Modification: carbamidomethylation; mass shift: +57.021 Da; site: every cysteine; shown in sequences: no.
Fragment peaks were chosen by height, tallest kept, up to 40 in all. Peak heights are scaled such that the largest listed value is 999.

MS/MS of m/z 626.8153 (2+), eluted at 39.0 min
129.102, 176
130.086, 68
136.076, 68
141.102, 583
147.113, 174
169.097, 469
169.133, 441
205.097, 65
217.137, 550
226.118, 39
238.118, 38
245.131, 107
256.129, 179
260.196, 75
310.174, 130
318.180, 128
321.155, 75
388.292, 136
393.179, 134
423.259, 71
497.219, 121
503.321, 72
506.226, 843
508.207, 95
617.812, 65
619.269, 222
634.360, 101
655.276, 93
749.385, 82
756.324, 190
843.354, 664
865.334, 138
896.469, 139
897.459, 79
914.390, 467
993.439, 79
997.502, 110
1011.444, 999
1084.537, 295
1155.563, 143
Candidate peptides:
* PASTFDMDKLK: very high
Calculated monoisotopic mass: 1251.6169 Da; Precursor error: -0.7 ppm; Source protein: Carnosine N-methyltransferase (CARNMT1, Q8N4J0); Taxon: Homo sapiens; Measured neutral mass: 1251.616 Da; Order not shown by the fragments: none
Annotation: y1-H2O at 129.102, y1-NH3 at 130.086, a2 at 141.102, y1 at 147.113, b2 at 169.097, b3-H2O at 238.118, b3 at 256.129, y2 at 260.196, y3 at 388.292, b9²⁺ at 497.219, y4 at 503.321, precursor-H2O²⁺ at 617.812, b6 at 619.269, y5 at 634.360, y6 at 749.385, b8 at 865.334, y7 at 896.469, b9 at 993.439, y8 at 997.502, y9 at 1084.537, y10 at 1155.563

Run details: Sampled organism(s): Homo sapiens. Fragmentation technique: HCD.